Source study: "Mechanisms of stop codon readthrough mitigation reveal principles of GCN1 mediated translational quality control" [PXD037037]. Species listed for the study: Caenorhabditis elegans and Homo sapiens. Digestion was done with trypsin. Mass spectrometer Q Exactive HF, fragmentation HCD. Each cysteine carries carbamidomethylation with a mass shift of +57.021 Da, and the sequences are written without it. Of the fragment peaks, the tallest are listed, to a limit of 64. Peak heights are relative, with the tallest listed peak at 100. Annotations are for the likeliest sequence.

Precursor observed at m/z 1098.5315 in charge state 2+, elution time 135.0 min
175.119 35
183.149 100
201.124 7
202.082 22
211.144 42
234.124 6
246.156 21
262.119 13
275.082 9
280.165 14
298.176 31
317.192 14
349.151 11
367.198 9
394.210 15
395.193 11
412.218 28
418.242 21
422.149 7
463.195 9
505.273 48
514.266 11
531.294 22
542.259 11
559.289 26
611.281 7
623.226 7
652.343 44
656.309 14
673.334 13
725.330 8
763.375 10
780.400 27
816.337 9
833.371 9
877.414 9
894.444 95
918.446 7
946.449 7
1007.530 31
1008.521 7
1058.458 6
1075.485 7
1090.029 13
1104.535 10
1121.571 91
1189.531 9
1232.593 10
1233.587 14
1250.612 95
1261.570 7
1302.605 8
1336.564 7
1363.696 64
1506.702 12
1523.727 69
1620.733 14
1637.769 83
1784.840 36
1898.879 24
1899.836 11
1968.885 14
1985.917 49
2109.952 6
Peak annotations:
175.119: y1
183.149: a2
201.124: IS internal
202.082: SN internal
211.144: b2
234.124: NF-CO internal
246.156: y2
262.119: NF internal
275.082: NC internal
280.165: b3-H2O
298.176: b3
317.192: y3
349.151: SNF internal
394.210: b4-H2O
395.193: b4-NH3
412.218: b4
418.242: y4
422.149: FNC internal
463.195: SNFN internal
505.273: y5
531.294: a5
542.259: b5-NH3
559.289: b5
652.343: y6
656.309: b6-NH3
673.334: b6
763.375: y7-NH3
780.400: y7
816.337: b7-NH3
877.414: y8-NH3
894.444: y8
918.446: a8
946.449: b8
1007.530: y9
1058.458: b9-NH3
1075.485: b9
1104.535: y10-NH3
1121.571: y10
1189.531: b10
1232.593: y11-H2O
1233.587: y11-NH3
1250.612: y11
1302.605: b11
1363.696: y12
1506.702: y13-NH3
1523.727: y13
1620.733: y14-NH3
1637.769: y14
1784.840: y15
1898.879: y16
1968.885: y17-NH3
1985.917: y17
First choice: PISNFNCLENINQFSTAAR (secure, 99%)
Mods: only the fixed ones | Monoisotopic mass: 2195.0430 Da | Precursor mass error: +2.5 ppm | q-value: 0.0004 | Protein: Calponin-homology (CH) domain-containing protein (cpn-4, O44727) | Measured neutral mass: 2195.048 Da